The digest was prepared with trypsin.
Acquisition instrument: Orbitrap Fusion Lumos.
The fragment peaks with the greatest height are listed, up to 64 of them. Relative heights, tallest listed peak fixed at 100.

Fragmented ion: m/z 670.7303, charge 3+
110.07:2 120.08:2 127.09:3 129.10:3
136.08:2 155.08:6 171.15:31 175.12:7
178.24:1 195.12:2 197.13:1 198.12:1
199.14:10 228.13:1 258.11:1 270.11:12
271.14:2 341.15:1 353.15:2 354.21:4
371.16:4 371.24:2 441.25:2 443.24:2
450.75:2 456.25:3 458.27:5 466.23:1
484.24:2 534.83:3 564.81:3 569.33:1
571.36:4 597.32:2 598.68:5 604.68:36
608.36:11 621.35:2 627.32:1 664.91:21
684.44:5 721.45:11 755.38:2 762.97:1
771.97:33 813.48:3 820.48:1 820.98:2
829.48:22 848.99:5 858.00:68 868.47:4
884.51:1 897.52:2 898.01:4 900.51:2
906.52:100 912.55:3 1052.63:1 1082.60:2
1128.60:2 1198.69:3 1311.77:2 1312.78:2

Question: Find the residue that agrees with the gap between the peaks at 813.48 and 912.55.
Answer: Gap 99.07: valine (V), residue mass 99.07.

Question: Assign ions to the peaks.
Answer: y1 +R 175.12 | y3 +PV 371.24 | y4 +S 458.27 | y5 +L 571.36 | y6 +L 684.44 | y7 +E 813.48 | y8 +V 912.55 | y9^2 +R 534.83 | y10^2 +F 608.36 | y11^2 +L 664.91 | y12^2 +L 721.45 | y13^2 +T 771.97 | y14^2 +D 829.48 | y15^2 +G 858.00 | y16^2 +P 906.52 | y16^3 604.68 | b2 +VV 199.14 | b15^2 820.48 | y3-17 354.21 | y4-17 441.25 | y10-17 1198.69 | y11-17 1311.77 | y13-18^2 762.97 | y14-17^2 820.98 | y15-18^2 848.99 | y16-18^2 897.52 | y16-17^2 898.01 | a2 171.15 | PG-28 internal 127.09 | PG internal 155.08 | VP internal 197.13 | PGD internal 270.11 | PGDT internal 371.16 | PGDTL internal 484.24 | PGDTLL internal 597.32 | Imm-F 120.08 | y11-17 iso1 1312.78

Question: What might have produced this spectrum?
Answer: VVPGDTLLFRVELLSPVR
Est. probability: 0.99